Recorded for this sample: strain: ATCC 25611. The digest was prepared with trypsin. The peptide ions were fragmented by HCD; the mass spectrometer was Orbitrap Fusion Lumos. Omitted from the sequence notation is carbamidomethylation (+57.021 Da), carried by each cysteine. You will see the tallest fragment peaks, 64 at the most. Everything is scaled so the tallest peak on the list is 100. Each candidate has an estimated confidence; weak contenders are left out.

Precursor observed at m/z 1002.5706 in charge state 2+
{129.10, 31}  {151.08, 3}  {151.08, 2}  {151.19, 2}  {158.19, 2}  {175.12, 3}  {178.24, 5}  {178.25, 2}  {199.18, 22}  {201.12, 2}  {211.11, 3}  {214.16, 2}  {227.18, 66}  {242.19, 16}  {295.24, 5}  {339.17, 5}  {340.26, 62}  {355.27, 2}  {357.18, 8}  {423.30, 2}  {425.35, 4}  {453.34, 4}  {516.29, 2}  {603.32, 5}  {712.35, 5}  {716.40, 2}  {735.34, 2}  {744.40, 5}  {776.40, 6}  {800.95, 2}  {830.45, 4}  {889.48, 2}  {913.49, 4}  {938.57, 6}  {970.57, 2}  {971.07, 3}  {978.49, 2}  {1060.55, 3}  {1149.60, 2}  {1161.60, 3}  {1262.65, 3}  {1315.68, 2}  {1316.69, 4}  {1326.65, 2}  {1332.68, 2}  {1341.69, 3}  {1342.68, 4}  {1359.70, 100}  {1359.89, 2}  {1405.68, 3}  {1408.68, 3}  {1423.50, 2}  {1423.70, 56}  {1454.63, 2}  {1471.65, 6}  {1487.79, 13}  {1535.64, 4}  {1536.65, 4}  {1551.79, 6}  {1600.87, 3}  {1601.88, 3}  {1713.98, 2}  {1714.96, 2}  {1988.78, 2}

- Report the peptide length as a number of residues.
  Residues: 18.

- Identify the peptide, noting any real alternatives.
  IILLKPTTFM(ox)NLSGNAVR (secure, 99%)

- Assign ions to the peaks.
  175.12 = y1 +R | 516.29 = y5 | 603.32 = y6 +S | 716.40 = y7 +L | 830.45 = y8 +N | 1326.65 = y12 | 1423.70 = y13 +P | 712.35 = y13²⁺ | 1551.79 = y14 +K | 776.40 = y14²⁺ | 889.48 = y16²⁺ +LL | 227.18 = b2 +II | 340.26 = b3 +L | 453.34 = b4 +L | 913.49 = y9-CH4SO | 1060.55 = y10-CH4SO | 1161.60 = y11-CH4SO | 1262.65 = y12-CH4SO | 1359.70 = y13-CH4SO | 1405.68 = y13-H2O | 1487.79 = y14-CH4SO | 744.40 = y14-CH4SO²⁺ | 1600.87 = y15-CH4SO | 199.18 = a2 | 425.35 = a4 | 970.57 = precursor-CH4SO²⁺ | 201.12 = internal-LS | 242.19 = internal-LK | 355.27 = internal-LLK | 971.07 = precursor-CH4SO²⁺ iso1 | 1601.88 = y15-CH4SO iso1

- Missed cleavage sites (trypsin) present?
  No, none.